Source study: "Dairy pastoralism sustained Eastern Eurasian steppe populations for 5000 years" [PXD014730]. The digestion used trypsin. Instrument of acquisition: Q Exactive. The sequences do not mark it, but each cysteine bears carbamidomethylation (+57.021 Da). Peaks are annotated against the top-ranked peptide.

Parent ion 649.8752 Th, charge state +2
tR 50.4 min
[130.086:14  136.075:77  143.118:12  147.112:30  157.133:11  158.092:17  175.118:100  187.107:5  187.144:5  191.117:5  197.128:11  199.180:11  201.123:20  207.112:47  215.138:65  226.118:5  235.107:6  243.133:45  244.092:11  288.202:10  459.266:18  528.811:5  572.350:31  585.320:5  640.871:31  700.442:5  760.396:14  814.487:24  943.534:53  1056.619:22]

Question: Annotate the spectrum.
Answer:
175.118  y1 +R
288.202  y2 +L
459.266  y4 +NG
572.350  y5 +I
700.442  y6 +K
814.487  y7 +N
943.534  y8 +E
1056.619  y9 +L
528.811  y9++
243.133  b2 +EL
158.092  y1-NH3
215.138  a2
640.871  prec-H2O++
244.092  internal-EN

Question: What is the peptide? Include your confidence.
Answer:
* ELLENKINGLR - confident

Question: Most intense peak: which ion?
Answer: m/z 175.118 represents y1, namely the last residue (R), charge 1+.

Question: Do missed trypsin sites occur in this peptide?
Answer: Missed sites: 1, after K6.